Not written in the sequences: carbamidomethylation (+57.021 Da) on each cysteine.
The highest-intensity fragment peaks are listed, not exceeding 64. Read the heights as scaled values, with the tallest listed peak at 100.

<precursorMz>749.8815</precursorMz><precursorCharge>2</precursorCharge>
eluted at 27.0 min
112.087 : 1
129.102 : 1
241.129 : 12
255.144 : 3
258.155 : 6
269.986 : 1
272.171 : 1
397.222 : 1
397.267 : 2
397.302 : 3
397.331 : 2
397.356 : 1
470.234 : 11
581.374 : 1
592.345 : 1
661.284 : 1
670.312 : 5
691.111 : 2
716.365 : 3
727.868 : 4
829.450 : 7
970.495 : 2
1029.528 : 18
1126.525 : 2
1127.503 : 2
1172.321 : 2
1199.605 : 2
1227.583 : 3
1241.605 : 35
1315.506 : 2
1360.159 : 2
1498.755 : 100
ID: TRPDAELGSAQTPR (prob. 90%)
PTMs: none; Monoisotopic mass: 1497.7536 Da; Matched intensity: 86%; Cleavages seen: 5 of 13; Observed mass: 1497.748 Da; Residues the ladder does not order: T1-R2, P3-D4, A5-E6, G8-T12, P13-R14
Annotation:
mz,ion
272.171,y2
716.365,y7
829.450,y8
1029.528,y10
1241.605,y12
258.155,b2
470.234,b4
670.312,b6
1227.583,b12
255.144,y2-17
241.129,b2-17
1498.755,precursor
112.087,imm(R-17)

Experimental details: In terms of species, the sample is from Schistosoma mansoni. Digestion protease: trypsin. The mass spectrometer was Q Exactive HF.